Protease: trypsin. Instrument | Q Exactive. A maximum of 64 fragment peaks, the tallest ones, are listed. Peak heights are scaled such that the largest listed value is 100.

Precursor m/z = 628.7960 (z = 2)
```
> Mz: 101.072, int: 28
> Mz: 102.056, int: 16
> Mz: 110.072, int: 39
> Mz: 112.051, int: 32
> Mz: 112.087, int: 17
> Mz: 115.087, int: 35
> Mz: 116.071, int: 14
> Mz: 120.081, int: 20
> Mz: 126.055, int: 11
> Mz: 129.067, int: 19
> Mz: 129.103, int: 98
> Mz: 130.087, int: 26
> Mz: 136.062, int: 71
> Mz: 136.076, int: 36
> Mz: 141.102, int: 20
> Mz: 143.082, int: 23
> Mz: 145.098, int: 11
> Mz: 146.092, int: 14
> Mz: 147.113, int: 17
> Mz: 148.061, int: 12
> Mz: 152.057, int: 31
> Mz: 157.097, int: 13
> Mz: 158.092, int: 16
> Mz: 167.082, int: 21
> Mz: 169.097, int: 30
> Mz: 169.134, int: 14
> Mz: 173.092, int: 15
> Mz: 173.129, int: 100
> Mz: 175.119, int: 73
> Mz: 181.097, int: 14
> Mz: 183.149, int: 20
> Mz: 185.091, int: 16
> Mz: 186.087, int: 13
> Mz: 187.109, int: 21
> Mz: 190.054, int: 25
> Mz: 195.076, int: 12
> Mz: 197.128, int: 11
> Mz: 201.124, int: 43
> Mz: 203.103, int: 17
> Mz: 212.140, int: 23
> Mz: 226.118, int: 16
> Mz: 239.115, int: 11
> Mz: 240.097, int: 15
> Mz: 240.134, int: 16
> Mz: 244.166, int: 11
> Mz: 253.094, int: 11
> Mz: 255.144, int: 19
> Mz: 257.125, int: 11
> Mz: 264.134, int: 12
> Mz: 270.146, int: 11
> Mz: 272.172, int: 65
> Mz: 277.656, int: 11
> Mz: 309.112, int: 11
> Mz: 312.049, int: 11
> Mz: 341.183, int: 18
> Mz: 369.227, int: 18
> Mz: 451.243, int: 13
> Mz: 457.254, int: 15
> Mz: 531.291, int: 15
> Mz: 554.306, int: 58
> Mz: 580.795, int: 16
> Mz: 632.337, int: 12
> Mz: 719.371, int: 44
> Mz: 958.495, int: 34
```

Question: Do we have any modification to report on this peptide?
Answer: Reportable modification: yes; phosphorylation on S4.

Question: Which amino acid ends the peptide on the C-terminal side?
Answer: Arginine, symbol R.

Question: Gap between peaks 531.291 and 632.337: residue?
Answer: The gap is 101.046, which matches threonine (T), residue mass 101.048.

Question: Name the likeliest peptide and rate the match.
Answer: {"SIAS(ph)VSTATSPR": "high"}

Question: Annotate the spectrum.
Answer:
173.129: a2
175.119: y1
272.172: y2
719.371: y7
201.124: b2
958.495: y10-H3PO4
255.144: y2-NH3
341.183: b4-H3PO4
112.087: Imm-R-NH3
158.092: y1-NH3
531.291: y5
632.337: y6
244.166: a3

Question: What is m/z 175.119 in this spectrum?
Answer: The ion observed at m/z 175.119 is y1. It represents the last residue (R), charge 1+.

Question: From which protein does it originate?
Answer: non-specific serine/threonine protein kinase (prk-10, Q7RVR5), residues 442 to 453.

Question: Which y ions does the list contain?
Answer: y1, y2, y5, y6 and y7.